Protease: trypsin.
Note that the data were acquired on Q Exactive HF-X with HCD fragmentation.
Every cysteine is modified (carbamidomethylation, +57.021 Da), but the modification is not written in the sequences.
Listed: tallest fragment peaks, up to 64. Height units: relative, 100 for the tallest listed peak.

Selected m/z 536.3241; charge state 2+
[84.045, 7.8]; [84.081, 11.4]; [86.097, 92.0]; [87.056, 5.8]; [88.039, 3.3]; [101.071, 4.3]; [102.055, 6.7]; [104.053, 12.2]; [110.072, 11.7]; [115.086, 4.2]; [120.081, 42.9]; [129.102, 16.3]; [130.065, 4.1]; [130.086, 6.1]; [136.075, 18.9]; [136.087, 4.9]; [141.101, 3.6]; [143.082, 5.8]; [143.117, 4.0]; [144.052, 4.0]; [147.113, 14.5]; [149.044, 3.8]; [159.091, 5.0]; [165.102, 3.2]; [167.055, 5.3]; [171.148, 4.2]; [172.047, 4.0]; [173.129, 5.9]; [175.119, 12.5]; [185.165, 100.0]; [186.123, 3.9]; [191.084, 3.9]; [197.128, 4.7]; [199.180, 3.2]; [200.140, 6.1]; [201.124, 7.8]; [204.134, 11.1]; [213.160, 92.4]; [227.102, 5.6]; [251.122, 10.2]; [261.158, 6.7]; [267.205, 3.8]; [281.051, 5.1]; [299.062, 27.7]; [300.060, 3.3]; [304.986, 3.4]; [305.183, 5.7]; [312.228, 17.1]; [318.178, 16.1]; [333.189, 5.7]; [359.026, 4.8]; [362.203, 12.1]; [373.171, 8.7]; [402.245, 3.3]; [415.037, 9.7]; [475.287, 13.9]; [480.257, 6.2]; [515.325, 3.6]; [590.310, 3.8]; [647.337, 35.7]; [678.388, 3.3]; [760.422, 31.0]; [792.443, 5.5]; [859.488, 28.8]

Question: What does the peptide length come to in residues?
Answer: The peptide is 11 residues long.

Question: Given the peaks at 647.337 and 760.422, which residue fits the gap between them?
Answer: Here the gap is 113.085, a match for leucine or isoleucine (L/I) with its residue mass of 113.084.

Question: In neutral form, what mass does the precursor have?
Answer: 1070.634 Da, where the mass equals 2 times (m/z − 1.00728).

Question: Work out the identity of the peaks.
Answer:
147.113,y_1
204.134,y_2
305.183,y_3
362.203,y_4
475.287,y_5
590.310,y_6
647.337,y_7
760.422,y_8
859.488,y_9
213.160,b_2
312.228,b_3
129.102,y_1-H2O
130.086,y_1-NH3
186.123,y_2-H2O
185.165,a_2
84.081,imm(K-NH3)
86.097,imm(L/I)
88.039,imm(D)

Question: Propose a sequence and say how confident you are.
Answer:
- VLVIGDLGTGK	99%

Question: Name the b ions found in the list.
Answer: b2 and b3.

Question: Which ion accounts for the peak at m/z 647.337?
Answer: The annotation at m/z 647.337 is y_7, which stands for the last 7 residues (GDLGTGK), charge 1+.